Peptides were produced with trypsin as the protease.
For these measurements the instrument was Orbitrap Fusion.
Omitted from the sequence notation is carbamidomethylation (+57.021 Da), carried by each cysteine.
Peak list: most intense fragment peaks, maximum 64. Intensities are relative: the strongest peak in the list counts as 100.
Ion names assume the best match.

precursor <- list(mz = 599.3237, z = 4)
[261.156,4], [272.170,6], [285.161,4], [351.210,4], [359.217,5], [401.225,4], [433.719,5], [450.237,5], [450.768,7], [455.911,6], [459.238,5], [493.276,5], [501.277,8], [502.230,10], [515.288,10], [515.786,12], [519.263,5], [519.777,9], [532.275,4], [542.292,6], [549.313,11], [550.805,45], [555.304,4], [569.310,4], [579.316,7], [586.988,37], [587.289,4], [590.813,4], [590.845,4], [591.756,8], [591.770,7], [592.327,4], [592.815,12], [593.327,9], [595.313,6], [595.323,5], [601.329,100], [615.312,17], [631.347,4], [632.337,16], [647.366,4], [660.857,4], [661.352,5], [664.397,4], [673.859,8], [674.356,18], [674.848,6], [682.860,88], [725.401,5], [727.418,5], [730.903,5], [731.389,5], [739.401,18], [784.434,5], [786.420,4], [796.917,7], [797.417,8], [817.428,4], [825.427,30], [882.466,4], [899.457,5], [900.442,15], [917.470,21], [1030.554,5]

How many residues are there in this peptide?
The peptide has 20 residues.

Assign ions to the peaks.
272.170 [y2], 450.237 [b8-H2O^2], 450.768 [y7^2], 459.238 [b8^2], 493.276 [y12^3], 502.230 [b4-NH3], 515.288 [y8^2], 515.786 [b9^2], 542.292 [y9-NH3^2], 550.805 [y9^2], 592.327 [y10-H2O^2], 592.815 [y10-NH3^2], 601.329 [y10^2], 615.312 [b5-NH3], 632.337 [b5], 647.366 [y5-NH3], 664.397 [y5], 673.859 [y11-H2O^2], 674.356 [b12-H2O^2], 674.848 [b12-NH3^2], 682.860 [y11^2], 727.418 [b6-H2O], 739.401 [y12^2], 784.434 [b7-H2O], 796.917 [y13^2], 797.417 [b14^2], 825.427 [y14^2], 899.457 [b8-H2O], 900.442 [b8-NH3], 917.470 [b8], 1030.554 [b9]

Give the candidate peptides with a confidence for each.
QFKDIIGDIYTAEVHHVRPR (prob. 99%)

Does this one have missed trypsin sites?
1, namely after K3.

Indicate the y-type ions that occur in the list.
y2, y5, y7, y8, y9, y10, y11, y12, y13 and y14.